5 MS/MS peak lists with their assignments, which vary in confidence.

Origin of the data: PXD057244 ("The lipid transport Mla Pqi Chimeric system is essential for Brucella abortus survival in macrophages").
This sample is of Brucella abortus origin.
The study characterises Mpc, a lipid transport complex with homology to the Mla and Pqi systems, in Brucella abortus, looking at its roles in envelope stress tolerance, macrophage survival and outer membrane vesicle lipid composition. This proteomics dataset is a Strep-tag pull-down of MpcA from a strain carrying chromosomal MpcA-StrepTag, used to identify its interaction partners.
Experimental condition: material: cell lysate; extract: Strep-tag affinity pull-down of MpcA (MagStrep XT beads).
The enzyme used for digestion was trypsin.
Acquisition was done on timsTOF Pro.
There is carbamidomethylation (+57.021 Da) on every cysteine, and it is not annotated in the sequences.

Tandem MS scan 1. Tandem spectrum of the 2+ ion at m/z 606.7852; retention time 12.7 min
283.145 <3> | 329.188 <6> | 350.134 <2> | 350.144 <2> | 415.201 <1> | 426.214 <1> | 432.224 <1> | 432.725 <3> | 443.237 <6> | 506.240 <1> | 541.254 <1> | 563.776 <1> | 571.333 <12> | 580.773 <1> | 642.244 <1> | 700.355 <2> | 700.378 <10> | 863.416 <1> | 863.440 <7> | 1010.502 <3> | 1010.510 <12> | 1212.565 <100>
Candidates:
1. SDFYEKNPGR, 99%
Calculated mass: 1211.5571 Da
Share of listed intensity explained: 81%
Species: Brucella abortus
Peaks accounted for: 350.134: b3, 426.214: y4-NH3, 432.224: y7(2+), 443.237: y4, 571.333: y5, 642.244: b5, 700.378: y6, 863.440: y7, 1010.502: y8, 1212.565: parent

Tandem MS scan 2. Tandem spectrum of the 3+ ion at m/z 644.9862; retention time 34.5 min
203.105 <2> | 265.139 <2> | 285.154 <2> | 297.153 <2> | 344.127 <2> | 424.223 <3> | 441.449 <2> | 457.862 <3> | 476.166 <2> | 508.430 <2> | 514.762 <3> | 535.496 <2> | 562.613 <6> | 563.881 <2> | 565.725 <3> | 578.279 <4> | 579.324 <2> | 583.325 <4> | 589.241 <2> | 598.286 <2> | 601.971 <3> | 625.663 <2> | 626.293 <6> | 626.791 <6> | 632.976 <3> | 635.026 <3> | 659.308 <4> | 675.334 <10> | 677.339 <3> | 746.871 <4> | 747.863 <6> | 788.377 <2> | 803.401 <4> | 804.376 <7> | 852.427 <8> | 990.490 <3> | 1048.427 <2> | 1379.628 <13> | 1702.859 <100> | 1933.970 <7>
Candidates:
1. ETPILQMMGKEPTENSK, 99%
Calculated mass: 1931.9332 Da
Share of listed intensity explained: 64%
Species: Brucella abortus
Peaks accounted for: 203.105: a2, 578.279: y5, 601.971: y16(3+), 626.293: y11(2+), 626.791: y11(2+) 13C, 675.334: y6, 746.871: y13(2+), 803.401: y14(2+), 804.376: y7, 1379.628: y12, 1702.859: y15

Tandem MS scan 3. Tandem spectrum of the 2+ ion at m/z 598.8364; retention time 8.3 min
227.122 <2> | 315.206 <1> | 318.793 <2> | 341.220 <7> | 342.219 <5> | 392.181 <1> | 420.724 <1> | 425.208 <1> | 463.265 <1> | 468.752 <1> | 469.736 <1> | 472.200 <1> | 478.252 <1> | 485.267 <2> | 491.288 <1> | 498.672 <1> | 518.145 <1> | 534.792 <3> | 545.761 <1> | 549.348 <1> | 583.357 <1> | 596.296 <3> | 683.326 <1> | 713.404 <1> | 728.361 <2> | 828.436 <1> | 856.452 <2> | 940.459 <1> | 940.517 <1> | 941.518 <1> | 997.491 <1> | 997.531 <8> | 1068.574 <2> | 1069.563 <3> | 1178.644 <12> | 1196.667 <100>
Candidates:
1. KAGLDENKPPK, 99%
Calculated mass: 1195.6561 Da
Share of listed intensity explained: 75%
Species: Brucella abortus
Peaks accounted for: 341.220: y3, 468.752: b9-NH3(2+), 485.267: b5, 534.792: y10(2+), 583.357: y5, 596.296: b6-H2O, 728.361: b7, 856.452: b8, 940.517: y8, 941.518: y8 13C, 997.531: y9, 1068.574: y10, 1196.667: parent

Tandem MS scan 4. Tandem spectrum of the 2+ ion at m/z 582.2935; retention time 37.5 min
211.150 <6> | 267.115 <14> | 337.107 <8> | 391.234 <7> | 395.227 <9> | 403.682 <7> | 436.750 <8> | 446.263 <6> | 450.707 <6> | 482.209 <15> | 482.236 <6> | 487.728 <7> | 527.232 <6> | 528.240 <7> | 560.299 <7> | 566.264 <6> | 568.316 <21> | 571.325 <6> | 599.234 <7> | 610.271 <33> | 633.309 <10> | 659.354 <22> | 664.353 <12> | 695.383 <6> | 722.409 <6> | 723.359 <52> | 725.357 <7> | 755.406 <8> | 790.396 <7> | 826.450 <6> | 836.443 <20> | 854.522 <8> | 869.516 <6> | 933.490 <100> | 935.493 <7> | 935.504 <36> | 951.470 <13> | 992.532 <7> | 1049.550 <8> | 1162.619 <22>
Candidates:
1. ETPILQM(ox)MGK, 50%
2. ETPILQMM(ox)GK, 50%
Species: Brucella abortus
Peaks accounted for (best match): 482.209: y4, 610.271: y5, 659.354: y6-CH4SO, 723.359: y6, 836.443: y7, 933.490: y8

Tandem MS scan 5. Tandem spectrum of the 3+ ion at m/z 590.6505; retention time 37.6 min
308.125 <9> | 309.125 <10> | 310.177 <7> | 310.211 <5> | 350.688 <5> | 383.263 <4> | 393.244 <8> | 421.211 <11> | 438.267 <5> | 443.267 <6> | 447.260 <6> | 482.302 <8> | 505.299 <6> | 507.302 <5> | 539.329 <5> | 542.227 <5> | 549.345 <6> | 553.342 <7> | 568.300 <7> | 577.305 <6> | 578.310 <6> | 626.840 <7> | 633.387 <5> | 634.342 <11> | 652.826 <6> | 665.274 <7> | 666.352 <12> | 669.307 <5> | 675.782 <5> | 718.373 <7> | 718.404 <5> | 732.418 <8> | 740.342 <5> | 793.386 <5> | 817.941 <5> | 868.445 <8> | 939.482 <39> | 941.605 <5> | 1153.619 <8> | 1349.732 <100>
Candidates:
1. SGYLPVTLAAYEETKK, 99%
Calculated mass: 1768.9247 Da
Share of listed intensity explained: 59%
Species: Brucella abortus
Peaks accounted for: 308.125: b3, 310.211: internal-LPV, 421.211: b4, 482.302: internal-PVTLA, 505.299: y4, 568.300: y10-H2O(2+), 577.305: y10(2+), 626.840: y11(2+), 634.342: y5, 718.373: b7, 868.445: y7, 939.482: y8, 1153.619: y10, 1349.732: y12